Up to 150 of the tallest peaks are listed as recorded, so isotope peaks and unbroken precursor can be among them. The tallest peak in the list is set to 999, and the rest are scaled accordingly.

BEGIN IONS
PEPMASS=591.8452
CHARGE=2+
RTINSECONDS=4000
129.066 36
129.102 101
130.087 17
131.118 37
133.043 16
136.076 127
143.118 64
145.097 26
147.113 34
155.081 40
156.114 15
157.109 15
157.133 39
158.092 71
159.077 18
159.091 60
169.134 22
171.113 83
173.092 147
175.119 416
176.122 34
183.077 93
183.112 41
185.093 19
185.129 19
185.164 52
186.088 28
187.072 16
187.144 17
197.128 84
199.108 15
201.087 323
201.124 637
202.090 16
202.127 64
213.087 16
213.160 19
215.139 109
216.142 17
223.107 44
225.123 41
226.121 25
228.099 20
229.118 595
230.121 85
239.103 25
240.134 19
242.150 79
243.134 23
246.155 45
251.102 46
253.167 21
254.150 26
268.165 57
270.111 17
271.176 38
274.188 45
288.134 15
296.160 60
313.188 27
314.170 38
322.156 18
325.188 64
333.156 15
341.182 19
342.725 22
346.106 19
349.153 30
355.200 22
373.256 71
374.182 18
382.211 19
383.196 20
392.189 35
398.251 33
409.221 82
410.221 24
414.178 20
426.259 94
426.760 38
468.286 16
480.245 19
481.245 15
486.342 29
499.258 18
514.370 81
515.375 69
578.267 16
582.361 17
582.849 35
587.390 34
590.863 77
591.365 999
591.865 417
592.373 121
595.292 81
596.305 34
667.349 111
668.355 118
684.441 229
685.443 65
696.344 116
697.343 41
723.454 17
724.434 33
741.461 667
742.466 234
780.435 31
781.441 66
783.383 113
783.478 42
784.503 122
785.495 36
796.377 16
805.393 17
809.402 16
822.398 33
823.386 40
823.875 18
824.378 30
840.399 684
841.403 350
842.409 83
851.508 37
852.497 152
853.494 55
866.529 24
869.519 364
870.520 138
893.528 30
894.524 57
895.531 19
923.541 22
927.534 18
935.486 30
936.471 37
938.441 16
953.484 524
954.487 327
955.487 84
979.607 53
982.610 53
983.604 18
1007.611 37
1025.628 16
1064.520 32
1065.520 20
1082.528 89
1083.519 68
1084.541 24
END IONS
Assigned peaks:
- 157.109: y1-H2O
- 158.092: y1-NH3
- 173.092: a2
- 175.119: y1
- 176.122: y1 13C
- 183.077: b2-H2O
- 201.087: b2
- 202.090: b2 13C
- 274.188: y2
- 296.160: b3-H2O
- 313.188: AIQ internal
- 314.170: b3
- 342.725: y6++
- 373.256: y3
- 426.259: y8-H2O++
- 426.760: y8-H2O++ 13C
- 486.342: y4
- 499.258: b5
- 582.849: p-H2O++
- 587.390: y5
- 596.305: b6
- 684.441: y6
- 685.443: y6 13C
- 723.454: y7-H2O
- 724.434: y7-NH3
- 741.461: y7
- 742.466: y7 13C
- 851.508: y8-H2O
- 852.497: y8-NH3
- 853.494: y8-NH3 13C
- 869.519: y8
- 870.520: y8 13C
- 982.610: y9
Matches:
  EAIQGPTLVVR (99%)
Mods: none; Elemental formula: C52H91N15O16; Calculated mass: 1181.6768 Da; Protein match: Hydrolase, alpha/beta fold family (Rmet_1157, Q1LP83); Protein positions: 231-241; Neutral mass: 1181.676 Da; Specificity: one end was not made by the enzyme; Order not fixed by the main ion series: E1-A2

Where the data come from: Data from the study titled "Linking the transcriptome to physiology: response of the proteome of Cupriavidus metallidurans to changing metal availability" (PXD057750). Derived from Cupriavidus metallidurans CH34. Conditions of this sample: medium: Tris-buffered mineral salt medium with sodium gluconate. For digestion, trypsin was used. Fragmentation by HCD; spectra measured on Orbitrap Exploris 480.